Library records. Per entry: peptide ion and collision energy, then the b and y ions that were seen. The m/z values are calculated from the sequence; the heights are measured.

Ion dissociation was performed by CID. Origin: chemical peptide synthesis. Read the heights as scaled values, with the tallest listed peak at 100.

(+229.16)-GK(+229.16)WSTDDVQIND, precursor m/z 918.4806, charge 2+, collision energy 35
-----
1. 489.230,1% y4
2. 567.321,42% b6++
3. 588.299,2% y5
4. 624.835,56% b7++
5. 644.450,3% b2
6. 674.369,25% b8++
7. 738.398,100% b9++
8. 794.940,67% b10++
9. 830.529,5% b3
10. 851.962,60% b11++
11. 1018.609,1% b5
12. 1133.635,11% b6
13. 1248.662,13% b7
14. 1347.731,11% b8
15. 1475.789,5% b9
16. 1588.874,1% b10
-----

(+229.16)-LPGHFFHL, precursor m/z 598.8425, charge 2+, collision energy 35
-----
1. 269.161,24% y2
2. 317.697,5% b4++
3. 343.254,22% b1
4. 391.232,15% b5++
5. 416.229,12% y3
6. 427.719,6% y7++
7. 440.307,2% b2
8. 464.766,20% b6++
9. 497.328,4% b3
10. 533.295,100% b7++
11. 563.298,11% y4
12. 634.387,15% b4
13. 700.357,2% y5
14. 781.456,29% b5
15. 854.431,25% y7
16. 928.524,60% b6
17. 1065.583,1% b7
-----

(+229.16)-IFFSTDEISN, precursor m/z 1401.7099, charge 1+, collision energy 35
-----
1. 462.219,1% y4
2. 490.323,7% b2
3. 637.391,14% b3
4. 724.423,9% b4
5. 825.471,6% b5
6. 912.395,1% y8
7. 940.498,71% b6
8. 1059.463,3% y9
9. 1069.540,86% b7
10. 1182.624,100% b8
11. 1269.656,45% b9
-----

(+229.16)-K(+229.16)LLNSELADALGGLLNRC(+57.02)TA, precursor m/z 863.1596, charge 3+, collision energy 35
-----
1. 351.133,2% y3
2. 407.302,3% b3++
3. 464.323,4% b4++
4. 507.234,6% y4
5. 507.839,2% b5++
6. 572.361,29% b6++
7. 573.308,3% y11++
8. 587.428,2% b1
9. 621.277,10% y5
10. 628.903,17% b7++
11. 664.421,23% b8++
12. 700.512,1% b2
13. 721.935,100% b9++
14. 722.882,15% y14++
15. 734.361,13% y6
16. 757.453,79% b10++
17. 813.995,44% b11++
18. 830.920,1% y16++
19. 842.506,24% b12++
20. 847.445,5% y7
21. 871.017,13% b13++
22. 904.467,16% y8
23. 927.639,17% b4
24. 944.483,3% y18++
25. 961.488,46% y9
26. 984.101,11% b15++
27. 1041.122,5% b16++
28. 1074.572,15% y10
29. 1119.173,8% b17++
30. 1143.714,3% b6
31. 1145.609,15% y11
32. 1199.188,2% b18++
33. 1256.798,2% b7
34. 1260.636,8% y12
35. 1327.835,1% b8
36. 1331.674,6% y13
37. 1442.862,1% b9
38. 1444.758,3% y14
39. 1513.899,1% b10
-----

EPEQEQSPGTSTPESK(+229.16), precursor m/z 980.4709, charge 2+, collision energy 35
-----
1. 376.276,2% y1
2. 463.308,5% y2
3. 484.204,1% b4
4. 566.806,2% y9++
5. 592.350,2% y3
6. 610.322,2% y10++
7. 674.351,1% y11++
8. 689.403,49% y4
9. 741.305,3% b6
10. 790.451,16% y5
11. 802.902,4% y13++
12. 828.337,9% b7
13. 867.423,3% y14++
14. 877.483,21% y6
15. 915.950,3% y15++
16. 925.390,1% b8
17. 1035.552,5% y8
18. 1083.459,3% b10
19. 1132.605,100% y9
20. 1170.491,3% b11
21. 1219.637,33% y10
22. 1271.539,2% b12
23. 1347.695,6% y11
24. 1476.738,3% y12
25. 1584.666,1% b15
-----

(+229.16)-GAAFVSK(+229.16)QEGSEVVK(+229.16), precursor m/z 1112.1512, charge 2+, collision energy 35
-----
1. 376.276,67% y1
2. 429.266,17% b3
3. 475.344,17% y2
4. 574.413,17% y3
5. 576.334,50% b4
6. 675.403,33% b5
7. 688.901,17% b9++
8. 774.953,17% y10++
9. 824.488,17% y11++
10. 825.449,33% b12++
11. 847.509,50% y6
12. 874.983,50% b13++
13. 924.517,100% b14++
14. 969.059,17% y14++
15. 976.551,17% y7
16. 1247.751,17% b8
17. 1376.794,33% b9
18. 1461.868,33% y9
19. 1548.900,67% y10
20. 1647.968,17% y11
21. 1649.890,50% b12
22. 1748.958,50% b13
23. 1795.037,17% y12
24. 1848.027,100% b14
25. 1866.074,33% y13
-----

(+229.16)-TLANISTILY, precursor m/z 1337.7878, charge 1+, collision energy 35
-----
1. 444.302,4% b2
2. 515.339,7% b3
3. 629.382,24% b4
4. 742.466,37% b5
5. 829.498,21% b6
6. 894.493,4% y8
7. 930.546,40% b7
8. 1007.577,2% y9
9. 1043.630,86% b8
10. 1156.714,100% b9
-----

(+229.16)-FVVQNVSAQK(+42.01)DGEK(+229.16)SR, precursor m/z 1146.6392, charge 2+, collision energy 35
-----
1. 377.239,10% b1
2. 476.307,16% b2
3. 575.375,15% b3
4. 619.409,14% y3
5. 703.434,14% b4
6. 748.451,2% y4
7. 772.917,1% b12++
8. 795.426,3% y12++
9. 805.473,100% y5
10. 817.477,27% b5
11. 859.455,2% y13++
12. 908.989,3% y14++
13. 916.545,22% b6
14. 920.500,9% y6
15. 958.524,7% y15++
16. 1003.577,13% b7
17. 1016.067,1% b14++
18. 1059.583,8% b15++
19. 1074.615,7% b8
20. 1090.605,8% y7
21. 1202.673,10% b9
22. 1218.664,6% y8
23. 1289.701,10% y9
24. 1372.779,4% b10
25. 1376.733,23% y10
26. 1475.802,8% y11
27. 1487.806,42% b11
28. 1544.827,1% b12
29. 1589.844,8% y12
30. 1673.870,3% b13
31. 1717.903,5% y13
32. 1816.971,5% y14
33. 1916.040,2% y15
-----

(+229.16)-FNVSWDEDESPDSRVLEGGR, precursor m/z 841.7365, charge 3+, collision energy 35
-----
1. 289.162,16% y3
2. 377.239,8% b1
3. 393.733,2% y7++
4. 418.204,4% y4
5. 437.249,100% y8++
6. 491.282,11% b2
7. 494.762,3% y9++
8. 531.289,8% y5
9. 543.289,6% y10++
10. 586.805,65% y11++
11. 590.350,15% b3
12. 630.357,19% y6
13. 651.326,73% y12++
14. 677.382,13% b4
15. 708.839,22% y13++
16. 773.361,56% y14++
17. 786.458,4% y7
18. 830.874,7% y15++
19. 863.461,5% b5
20. 873.490,8% y8
21. 923.914,4% y16++
22. 947.426,10% b14++
23. 967.430,14% y17++
24. 978.488,37% b6
25. 988.517,2% y9
26. 996.960,4% b15++
27. 1016.964,14% y18++
28. 1053.503,8% b16++
29. 1073.985,10% y19++
30. 1085.570,7% y10
31. 1107.531,11% b7
32. 1118.024,44% b17++
33. 1146.535,4% b18++
34. 1172.602,2% y11
35. 1175.045,11% b19++
36. 1222.558,38% b8
37. 1301.644,2% y12
38. 1351.600,18% b9
39. 1438.632,5% b10
40. 1650.712,19% b12
-----

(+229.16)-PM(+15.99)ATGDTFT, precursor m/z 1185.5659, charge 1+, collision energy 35
-----
1. 474.258,5% b2
2. 545.295,7% b3
3. 646.343,10% b4
4. 703.365,4% b5
5. 818.392,100% b6
6. 919.439,25% b7
7. 1066.508,58% b8
-----

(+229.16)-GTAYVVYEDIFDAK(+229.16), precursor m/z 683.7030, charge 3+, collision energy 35
-----
1. 355.208,1% y4++
2. 376.276,37% y1
3. 411.750,1% y5++
4. 447.313,19% y2
5. 459.276,2% b3
6. 469.263,1% y6++
7. 533.785,4% y7++
8. 562.340,24% y3
9. 615.316,5% y8++
10. 622.340,5% b4
11. 664.850,100% y9++
12. 709.408,31% y4
13. 721.408,6% b5
14. 820.477,20% b6
15. 822.492,4% y5
16. 881.959,2% y13++
17. 937.519,3% y6
18. 983.540,4% b7
19. 1066.562,1% y7
20. 1112.583,3% b8
21. 1227.609,8% b9
22. 1229.625,1% y8
-----

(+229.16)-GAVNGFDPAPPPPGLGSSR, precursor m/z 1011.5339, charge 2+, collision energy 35
-----
1. 358.229,3% b2
2. 457.297,5% b3
3. 571.340,3% b4
4. 673.363,2% y7
5. 770.416,3% y8
6. 867.468,5% y9
7. 890.457,10% b7
8. 964.521,20% y10
9. 1058.547,2% b9
10. 1132.611,100% y12
11. 1247.638,1% y13
12. 1451.728,28% y15
-----

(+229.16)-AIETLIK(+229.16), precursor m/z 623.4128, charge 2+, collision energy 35
-----
1. 301.207,67% b1
2. 376.276,100% y1
3. 414.291,50% b2
4. 416.771,1% y5++
5. 473.313,2% y6++
6. 489.360,69% y2
7. 543.334,78% b3
8. 602.444,40% y3
9. 644.382,38% b4
10. 703.492,83% y4
11. 757.466,73% b5
12. 832.534,77% y5
13. 870.550,63% b6
14. 945.618,68% y6
-----